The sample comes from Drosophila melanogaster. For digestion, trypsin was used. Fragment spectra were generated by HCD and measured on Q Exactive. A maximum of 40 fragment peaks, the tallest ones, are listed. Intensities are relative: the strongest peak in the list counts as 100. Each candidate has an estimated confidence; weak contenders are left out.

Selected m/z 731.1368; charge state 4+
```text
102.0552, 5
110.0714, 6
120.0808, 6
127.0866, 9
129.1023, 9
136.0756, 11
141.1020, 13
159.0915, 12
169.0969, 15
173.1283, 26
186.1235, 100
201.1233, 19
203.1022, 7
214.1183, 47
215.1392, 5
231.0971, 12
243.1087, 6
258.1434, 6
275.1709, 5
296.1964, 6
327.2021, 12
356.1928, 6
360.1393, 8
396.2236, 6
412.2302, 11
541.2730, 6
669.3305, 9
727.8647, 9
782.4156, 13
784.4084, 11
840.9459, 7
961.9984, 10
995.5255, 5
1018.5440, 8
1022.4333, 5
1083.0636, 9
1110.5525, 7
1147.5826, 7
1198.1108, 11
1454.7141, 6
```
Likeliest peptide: NVLSLTEELNQLLSEKDNVLQEHQK
Confidence in the match: very strong, 99%
Modified residues: none
Chemical formula: C125H209N35O45
Theoretical neutral mass: 2920.5142 Da
Mass error: +1.3 ppm
Explained intensity: 84%
Backbone bonds with an ion: 17 of 24
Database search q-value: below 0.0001
Protein's organism: Drosophila melanogaster
Residues whose order the peaks leave open: N1-V2, S4-L5, N10-Q11, S14-K16, N18-V19, Q24-K25
Identified fragments: 186.1235 [a2+] | 214.1183 [b2+] | 173.1283 [int LS-CO] | 201.1233 [int LS] | 782.4156 [y6+] | 327.2021 [b3+] | 231.0971 [int TE] | 1198.1108 [y20++] | 784.4084 [y13++] | 412.2302 [y3+] | 961.9984 [y16++] | 1083.0636 [y18++] | 129.1023 [y1-H2O+] | 727.8647 [y12++] | 669.3305 [y5+] | 1018.5440 [y17++] | 360.1393 [int TEE] | 1110.5525 [y9+] | 1147.5826 [y19++] | 203.1022 [int TE-CO] | 840.9459 [y14++] | 396.2236 [b4-H2O+] | 243.1087 [int NQ] | 541.2730 [y4+] | 356.1928 [int LNQ] | 110.0714 [imm. H] | 1454.7141 [y12+] | 258.1434 [y2-NH3+] | 995.5255 [y8+] | 102.0552 [imm. E] | 215.1392 [int LT] | 275.1709 [y2+]